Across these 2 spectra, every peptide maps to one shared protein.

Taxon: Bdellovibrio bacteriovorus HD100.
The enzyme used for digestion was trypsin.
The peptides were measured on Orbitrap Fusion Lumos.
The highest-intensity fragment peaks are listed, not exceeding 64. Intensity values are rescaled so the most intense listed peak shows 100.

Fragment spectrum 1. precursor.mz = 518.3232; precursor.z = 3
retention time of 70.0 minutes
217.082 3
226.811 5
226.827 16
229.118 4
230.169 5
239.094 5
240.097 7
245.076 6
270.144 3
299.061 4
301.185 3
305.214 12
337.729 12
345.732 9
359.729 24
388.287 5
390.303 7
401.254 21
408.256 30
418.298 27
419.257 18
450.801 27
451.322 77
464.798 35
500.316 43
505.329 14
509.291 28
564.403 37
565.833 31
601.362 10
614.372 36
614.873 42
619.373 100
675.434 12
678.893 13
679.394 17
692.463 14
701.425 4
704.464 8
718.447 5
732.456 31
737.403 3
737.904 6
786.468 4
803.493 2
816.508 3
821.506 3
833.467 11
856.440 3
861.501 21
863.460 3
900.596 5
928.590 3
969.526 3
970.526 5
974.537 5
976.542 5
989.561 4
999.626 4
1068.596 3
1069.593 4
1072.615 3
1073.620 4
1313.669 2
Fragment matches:
451.322 y(1)
564.403 y(2)
692.463 y(3)
821.506 y(4)
418.298 b(1)
505.329 b(2)
619.373 b(3)
732.456 b(4)
861.501 b(5)
989.561 b(6)
675.434 y(3)-NH3
803.493 y(4)-H2O
601.362 b(3)-H2O
390.303 a(1)
704.464 a(4)
305.214 intact tag
Top hit: [TMTpro]-ISNLEQLK[TMTpro]
Assignment confidence: 99%

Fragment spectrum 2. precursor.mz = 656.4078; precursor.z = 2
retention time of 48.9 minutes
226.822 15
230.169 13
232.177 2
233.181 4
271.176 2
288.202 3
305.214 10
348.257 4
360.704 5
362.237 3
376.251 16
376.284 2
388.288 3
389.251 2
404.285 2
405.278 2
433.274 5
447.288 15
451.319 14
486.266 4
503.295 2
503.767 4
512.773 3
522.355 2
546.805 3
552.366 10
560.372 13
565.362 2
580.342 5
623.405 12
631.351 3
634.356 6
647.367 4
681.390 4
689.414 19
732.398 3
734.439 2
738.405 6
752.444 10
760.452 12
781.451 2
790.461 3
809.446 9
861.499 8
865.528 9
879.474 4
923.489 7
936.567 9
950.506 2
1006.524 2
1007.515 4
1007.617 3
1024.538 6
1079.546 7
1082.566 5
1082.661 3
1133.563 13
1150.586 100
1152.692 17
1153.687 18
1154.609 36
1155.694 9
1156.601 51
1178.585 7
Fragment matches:
451.319 y(1)
552.366 y(2)
623.405 y(3)
752.444 y(4)
865.528 y(5)
936.567 y(6)
376.251 b(1)
447.288 b(2)
560.372 b(3)
689.414 b(4)
760.452 b(5)
861.499 b(6)
734.439 y(4)-H2O
348.257 a(1)
305.214 intact tag
Top hit: [TMTpro]-AALEATK[TMTpro]
Assignment confidence: 99%

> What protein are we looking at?
Solute-binding protein family 3/N-terminal domain-containing protein (Bd1343, Q6MNB6).

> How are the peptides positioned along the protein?
AALEATK (25-31), ISNLEQLK (106-113).

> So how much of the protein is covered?
Sequence coverage: 15/270 residues, 6%.